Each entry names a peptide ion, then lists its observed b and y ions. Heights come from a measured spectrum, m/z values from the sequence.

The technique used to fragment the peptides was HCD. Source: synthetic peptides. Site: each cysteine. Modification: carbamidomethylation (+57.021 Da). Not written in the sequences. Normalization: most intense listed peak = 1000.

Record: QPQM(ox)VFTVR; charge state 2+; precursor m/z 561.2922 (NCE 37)
(175.119, 630) [y1]
(226.119, 109) [b2]
(274.187, 196) [y2]
(375.235, 620) [y3]
(497.263, 54) [y8++]
(522.303, 1000) [y4]
(621.372, 728) [y5]
(768.407, 152) [y6]
(896.466, 141) [y7]

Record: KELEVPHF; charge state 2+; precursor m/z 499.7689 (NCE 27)
(166.086, 20) [y1]
(258.145, 30) [b2]
(303.145, 80) [y2]
(371.229, 30) [b3]
(400.198, 400) [y3]
(417.229, 240) [b7++]
(499.266, 80) [y4]
(500.271, 1000) [b4]
(599.340, 130) [b5]
(628.309, 60) [y5]
(696.393, 110) [b6]
(741.393, 220) [y6]
(833.452, 20) [b7]
(870.436, 200) [y7]

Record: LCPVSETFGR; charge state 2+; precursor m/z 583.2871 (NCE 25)
(274.122, 410) [b2]
(446.730, 480) [y8++]
(470.243, 10) [b4]
(480.257, 10) [y4]
(526.745, 110) [y9++]
(609.299, 20) [y5]
(696.331, 120) [y6]
(795.400, 30) [y7]
(892.452, 1000) [y8]

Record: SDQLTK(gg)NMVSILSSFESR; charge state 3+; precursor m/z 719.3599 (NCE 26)
(175.119, 40) [y1]
(203.066, 40) [b2]
(262.151, 40) [y2]
(331.125, 80) [b3]
(391.194, 130) [y3]
(444.209, 100) [b4]
(469.751, 50) [y8++]
(516.743, 80) [b8++]
(538.262, 140) [y4]
(566.277, 90) [b9++]
(609.793, 100) [b10++]
(625.294, 310) [y5]
(628.321, 50) [y11++]
(666.335, 60) [b11++]
(712.326, 1000) [y6]
(722.877, 60) [b12++]
(787.394, 60) [b6]
(825.410, 650) [y7]
(856.935, 100) [y14++]
(901.437, 50) [b7]
(913.477, 80) [y15++]
(938.494, 110) [y8]
(1025.526, 500) [y9]
(1032.478, 110) [b8]
(1124.595, 50) [y10]
(1131.546, 70) [b9]
(1218.578, 70) [b10]
(1331.662, 40) [b11]

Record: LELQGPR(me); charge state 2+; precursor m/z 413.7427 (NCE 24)
(189.135, 50) [y1]
(243.134, 620) [b2]
(286.187, 60) [y2]
(292.679, 160) [y5++]
(343.209, 400) [y3]
(356.218, 80) [b3]
(471.267, 400) [y4]
(584.352, 1000) [y5]
(713.394, 260) [y6]

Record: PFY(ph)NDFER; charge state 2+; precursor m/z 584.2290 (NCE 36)
(175.119, 470) [y1]
(245.128, 250) [b2]
(304.162, 100) [y2]
(451.230, 630) [y3]
(488.158, 120) [b3]
(566.257, 160) [y4]
(602.201, 50) [b4]
(680.300, 380) [y5]
(717.228, 140) [b5]
(923.329, 710) [y6]
(1070.398, 1000) [y7]

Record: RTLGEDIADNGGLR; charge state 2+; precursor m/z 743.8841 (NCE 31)
(175.119, 230) [y1]
(258.156, 10) [b2]
(345.224, 10) [y3]
(371.240, 10) [b3]
(402.246, 50) [y4]
(516.289, 1000) [y5]
(557.304, 100) [b5]
(571.775, 20) [b11++]
(631.316, 40) [y6]
(672.331, 590) [b6]
(702.353, 50) [y7]
(785.415, 60) [b7]
(815.437, 530) [y8]
(856.452, 50) [b8]
(930.464, 90) [y9]
(971.479, 710) [b9]
(1085.522, 10) [b10]
(1116.528, 50) [y11]
(1142.544, 30) [b11]
(1199.565, 70) [b12]
(1229.612, 60) [y12]
(1312.649, 100) [b13]
(1330.660, 130) [y13]

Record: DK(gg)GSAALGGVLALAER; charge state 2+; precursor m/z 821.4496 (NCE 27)
(175.119, 70) [y1]
(304.162, 70) [y2]
(358.172, 260) [b2]
(375.199, 180) [y3]
(415.194, 110) [b3]
(488.283, 150) [y4]
(502.226, 110) [b4]
(559.320, 180) [y5]
(573.263, 190) [b5]
(644.300, 250) [b6]
(672.404, 200) [y6]
(757.384, 410) [b7]
(763.936, 140) [y15++]
(771.472, 50) [y7]
(814.405, 100) [b8]
(828.494, 210) [y8]
(871.427, 30) [b9]
(885.515, 1000) [y9]
(970.495, 100) [b10]
(998.599, 550) [y10]
(1069.636, 450) [y11]
(1083.579, 70) [b11]
(1140.674, 280) [y12]
(1154.616, 70) [b12]
(1227.706, 190) [y13]
(1267.700, 80) [b13]
(1284.727, 670) [y14]
(1338.738, 30) [b14]
(1467.780, 20) [b15]

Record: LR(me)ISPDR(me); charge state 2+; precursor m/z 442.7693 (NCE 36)
(189.135, 1000) [y1]
(242.666, 10) [b4++]
(284.208, 90) [b2]
(304.162, 20) [y2]
(386.227, 40) [y6++]
(397.292, 30) [b3]
(401.214, 160) [y3]
(484.324, 210) [b4]
(488.246, 380) [y4]
(601.330, 630) [y5]
(696.404, 440) [b6]

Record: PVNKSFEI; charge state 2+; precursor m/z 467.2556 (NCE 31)
(132.102, 720) [y1]
(197.128, 1000) [b2]
(261.145, 70) [y2]
(311.171, 370) [b3]
(312.174, 190) [y5++]
(401.708, 270) [b7++]
(439.266, 290) [b4]
(526.298, 160) [b5]
(623.340, 240) [y5]
(673.367, 150) [b6]
(737.383, 1000) [y6]
(802.409, 330) [b7]
(836.451, 660) [y7]

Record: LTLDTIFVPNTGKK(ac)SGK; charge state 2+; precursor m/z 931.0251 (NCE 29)
(204.134, 20) [y2]
(215.139, 70) [b2]
(291.166, 30) [y3]
(443.250, 80) [b4]
(461.272, 60) [y4]
(479.769, 20) [y9++]
(544.298, 110) [b5]
(646.388, 30) [y6]
(657.382, 60) [b6]
(709.904, 40) [y13++]
(747.436, 40) [y7]
(767.417, 40) [y14++]
(804.450, 50) [b7]
(823.959, 30) [y15++]
(861.479, 30) [y8]
(874.483, 20) [y16++]
(903.519, 30) [b8]
(958.532, 1000) [y9]
(1057.600, 210) [y10]
(1204.668, 390) [y11]
(1317.753, 70) [y12]
(1418.800, 40) [y13]
(1533.827, 20) [y14]